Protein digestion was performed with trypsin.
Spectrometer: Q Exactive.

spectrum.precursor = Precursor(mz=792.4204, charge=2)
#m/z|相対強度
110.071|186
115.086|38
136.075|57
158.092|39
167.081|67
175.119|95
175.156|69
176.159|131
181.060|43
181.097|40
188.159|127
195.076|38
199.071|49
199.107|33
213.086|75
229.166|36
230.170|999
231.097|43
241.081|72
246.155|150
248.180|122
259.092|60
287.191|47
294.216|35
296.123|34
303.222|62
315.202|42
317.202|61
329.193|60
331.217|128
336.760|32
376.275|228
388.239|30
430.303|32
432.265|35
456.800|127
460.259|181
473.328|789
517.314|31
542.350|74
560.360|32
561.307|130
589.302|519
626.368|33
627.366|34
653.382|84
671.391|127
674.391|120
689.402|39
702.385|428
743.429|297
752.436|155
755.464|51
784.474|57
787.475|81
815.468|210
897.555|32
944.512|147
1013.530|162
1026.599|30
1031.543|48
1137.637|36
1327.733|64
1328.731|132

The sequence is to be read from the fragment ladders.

The precursor, m/z 792.4204 with charge state 2+, has neutral mass 1582.826 Da.

b-ion series, N-terminus onward, starting at 1.007 (a proton):
b1 331.217: +330.210 = T with the terminal +229.16
b2 460.259: +129.042 = E
b3 589.302: +129.043 = E
b4 702.385: +113.083 = L/I
b5 815.468: +113.083 = L/I
b6 944.512: +129.044 = E
From the last b ion up to MH+ less water: 621.31 = a gap, left open

These steps get as far as (+229.16)-TEELLE[gap 621.31], leaving the gaps open. Read L as L or I.

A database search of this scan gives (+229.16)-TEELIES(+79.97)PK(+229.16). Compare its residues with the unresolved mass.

621.31 = S(+79.97)PK(+229.16) (calculated 621.309)
Peptide mass: 1582.826 Da (calculated).

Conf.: near certain
Fragment annotation: 230.170 = cleaved tag, 473.328 = y2, 589.302 = b3, 702.385 = b4, 743.429 = prec-H3PO4²⁺, 376.275 = y1, 815.468 = b5, 460.259 = b2, 1013.530 = b7-H3PO4, 944.512 = b6, 561.307 = a3, 331.217 = b1, 671.391 = y4-H3PO4, 674.391 = a4, 787.475 = a5, 542.350 = y3-H3PO4, 241.081 = EE-H2O internal, 303.222 = a1, 259.092 = EE internal, 784.474 = y5-H3PO4, 231.097 = EE-CO internal, 432.265 = a2, 897.555 = y6-H3PO4, 1026.599 = y7-H3PO4